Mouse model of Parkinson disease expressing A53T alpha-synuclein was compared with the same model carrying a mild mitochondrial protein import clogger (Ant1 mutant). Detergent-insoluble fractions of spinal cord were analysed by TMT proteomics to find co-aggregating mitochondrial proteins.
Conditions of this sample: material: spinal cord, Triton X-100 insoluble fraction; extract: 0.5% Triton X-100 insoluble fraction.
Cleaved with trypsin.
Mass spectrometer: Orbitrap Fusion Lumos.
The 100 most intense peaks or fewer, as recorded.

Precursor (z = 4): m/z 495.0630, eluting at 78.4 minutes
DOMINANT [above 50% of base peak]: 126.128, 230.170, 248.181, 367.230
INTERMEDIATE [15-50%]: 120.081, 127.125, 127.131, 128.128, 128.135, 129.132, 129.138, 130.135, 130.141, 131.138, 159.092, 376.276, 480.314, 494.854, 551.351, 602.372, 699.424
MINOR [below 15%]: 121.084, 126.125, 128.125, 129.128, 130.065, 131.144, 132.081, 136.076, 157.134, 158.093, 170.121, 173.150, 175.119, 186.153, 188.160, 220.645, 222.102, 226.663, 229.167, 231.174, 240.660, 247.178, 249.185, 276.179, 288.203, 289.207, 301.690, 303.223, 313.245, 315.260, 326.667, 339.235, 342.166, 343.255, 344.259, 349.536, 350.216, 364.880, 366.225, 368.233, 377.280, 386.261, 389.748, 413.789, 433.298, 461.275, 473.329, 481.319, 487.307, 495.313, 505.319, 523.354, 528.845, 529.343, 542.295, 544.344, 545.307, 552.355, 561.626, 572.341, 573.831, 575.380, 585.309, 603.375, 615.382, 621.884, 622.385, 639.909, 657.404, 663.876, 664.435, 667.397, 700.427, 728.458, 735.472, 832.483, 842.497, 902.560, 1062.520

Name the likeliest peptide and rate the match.
(tmt)-HIAIAWK(tmt)PPEK(tmt)
Assignment confidence: secure, 99%

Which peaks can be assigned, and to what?
- 376.276: y1
- 505.319: y2
- 602.372: y3
- 301.690: y3 2+
- 699.424: y4
- 350.216: y4 2+
- 528.845: y5 2+
- 621.884: y6 2+
- 657.404: y7 2+
- 367.230: b1
- 480.314: b2
- 240.660: b2 2+
- 551.351: b3
- 276.179: b3 2+
- 664.435: b4
- 735.472: b5
- 461.275: b6 2+
- 639.909: b7 2+
- 487.307: y2-H2O
- 339.235: a1
- 523.354: a3
- 544.344: internal WK(tmt)
- 615.382: internal AWK(tmt)
- 159.092: immonium W
- 230.170: intact tag
- 126.125: reporter ion
- 126.128: reporter ion
- 127.125: reporter ion
- 127.131: reporter ion
- 128.125: reporter ion
- 128.128: reporter ion
- 128.135: reporter ion
- 129.128: reporter ion
- 129.132: reporter ion
- 129.138: reporter ion
- 130.135: reporter ion
- 130.141: reporter ion
- 131.138: reporter ion
- 131.144: reporter ion
- 231.174: intact tag iso1
- 368.233: b1 iso1
- 377.280: y1 iso1
- 481.319: b2 iso1
- 529.343: y5 2+ iso1
- 552.355: b3 iso1
- 603.375: y3 iso1
- 622.385: y6 2+ iso1
- 700.427: y4 iso1

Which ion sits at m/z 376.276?
The peak at m/z 376.276 belongs to y1, i.e. the last residue (K), charge 1+.

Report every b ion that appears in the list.
b1, b2, b3, b4, b5, b6 and b7.